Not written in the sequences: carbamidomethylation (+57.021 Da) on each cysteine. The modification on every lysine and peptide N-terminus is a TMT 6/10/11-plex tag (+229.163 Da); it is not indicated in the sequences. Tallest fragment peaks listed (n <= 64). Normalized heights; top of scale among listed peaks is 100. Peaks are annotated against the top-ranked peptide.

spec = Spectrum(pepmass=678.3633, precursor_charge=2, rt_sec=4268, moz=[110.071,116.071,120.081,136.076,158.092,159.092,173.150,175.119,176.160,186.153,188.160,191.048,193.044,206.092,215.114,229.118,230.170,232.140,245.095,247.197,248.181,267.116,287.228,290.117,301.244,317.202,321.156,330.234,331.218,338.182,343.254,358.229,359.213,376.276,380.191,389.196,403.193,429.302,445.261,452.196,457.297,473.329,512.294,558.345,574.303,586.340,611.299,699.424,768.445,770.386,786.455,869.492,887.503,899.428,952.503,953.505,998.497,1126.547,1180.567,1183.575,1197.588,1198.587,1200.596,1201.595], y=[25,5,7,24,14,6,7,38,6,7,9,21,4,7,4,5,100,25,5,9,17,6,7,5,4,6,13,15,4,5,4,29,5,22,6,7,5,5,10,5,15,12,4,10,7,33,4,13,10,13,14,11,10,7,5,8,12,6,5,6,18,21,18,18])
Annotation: 136.076 [Y immonium] | 158.092 [y1-NH3] | 175.119 [y1] | 230.170 [intact tag] | 321.156 [y2-NH3] | 330.234 [a1] | 338.182 [y2] | 358.229 [b1] | 429.302 [a2] | 452.196 [y3-NH3] | 457.297 [b2] | 558.345 [a3] | 586.340 [b3] | 699.424 [b4] | 768.445 [b5-H2O] | 770.386 [y6] | 786.455 [b5] | 869.492 [b6-H2O] | 887.503 [b6] | 899.428 [y7] | 998.497 [y8]
Peptide call: QVELSTMYR
P(correct): 99%
Calculated monoisotopic mass: 1354.7118 Da; Precursor error: +0.2 ppm; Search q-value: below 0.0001; From protein: Glutamate receptor ionotropic, NMDA 1 (Grin1, P35438); Location: 696-704; Precursor neutral mass: 1354.712 Da; Residues the ladder does not order: none

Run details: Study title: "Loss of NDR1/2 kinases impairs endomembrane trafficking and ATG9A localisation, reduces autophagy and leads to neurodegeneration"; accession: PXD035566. Species: Mus musculus. Recorded for this sample: strain: C57BL/6J background; material: hippocampus; time: postnatal day 20; extract: total proteome (phospho-enrichment flow-through), high-pH reversed-phase fraction; tmt mix: 5 control and 5 Ndr1/2 double knockout hippocampi; fraction: high-pH fraction 4. The protease here was trypsin. Spectra from Orbitrap Eclipse, fragmentation method HCD.